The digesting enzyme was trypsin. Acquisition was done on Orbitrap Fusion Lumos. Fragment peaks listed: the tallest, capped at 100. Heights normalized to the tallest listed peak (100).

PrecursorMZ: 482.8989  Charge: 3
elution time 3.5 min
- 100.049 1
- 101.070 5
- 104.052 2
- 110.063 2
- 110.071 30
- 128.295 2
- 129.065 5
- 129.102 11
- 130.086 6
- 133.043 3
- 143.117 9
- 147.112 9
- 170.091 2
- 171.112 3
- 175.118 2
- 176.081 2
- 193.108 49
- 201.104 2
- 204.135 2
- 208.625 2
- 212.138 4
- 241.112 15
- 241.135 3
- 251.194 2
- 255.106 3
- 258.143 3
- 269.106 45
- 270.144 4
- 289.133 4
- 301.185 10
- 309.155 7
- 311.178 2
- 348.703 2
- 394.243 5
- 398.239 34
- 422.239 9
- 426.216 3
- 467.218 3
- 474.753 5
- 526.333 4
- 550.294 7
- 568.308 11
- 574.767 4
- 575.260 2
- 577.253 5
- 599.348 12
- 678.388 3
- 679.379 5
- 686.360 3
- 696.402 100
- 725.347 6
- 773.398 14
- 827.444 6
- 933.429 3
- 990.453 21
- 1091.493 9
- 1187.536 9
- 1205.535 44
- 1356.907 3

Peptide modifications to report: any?
Yes. Reportable: carbamidomethylation on C8 and carbamidomethylation on C10.

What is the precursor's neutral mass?
Computed: 1445.675 Da. Method: (m/z − 1.00728) × 3.

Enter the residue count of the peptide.
Peptide length = 15 residues.

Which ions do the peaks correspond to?
147.112 = y1+ | 204.135 = y2+ | 301.185 = y3+ | 398.239 = y4+ | 526.333 = y5+ | 686.360 = y6+ | 773.398 = y7+ | 933.429 = y8+ | 467.218 = y8++ | 990.453 = y9+ | 1091.493 = y10+ | 574.767 = y11++ | 1205.535 = y12+ | 129.065 = b2+ | 129.102 = y1-H2O+ | 130.086 = y1-NH3+ | 1187.536 = y12-H2O+ | 101.070 = a2+ | 133.043 = immonium C(cam)

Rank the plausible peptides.
AGLGGTGC(+57.02)SC(+57.02)KPPGK, 0.99

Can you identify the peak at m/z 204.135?
m/z 204.135 represents y2+, namely the last 2 residues (GK), charge 1+.

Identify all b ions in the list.
b2.

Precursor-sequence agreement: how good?
The theoretical m/z is 482.8991, which gives an error of -0.4 ppm.

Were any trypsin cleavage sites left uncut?
None present.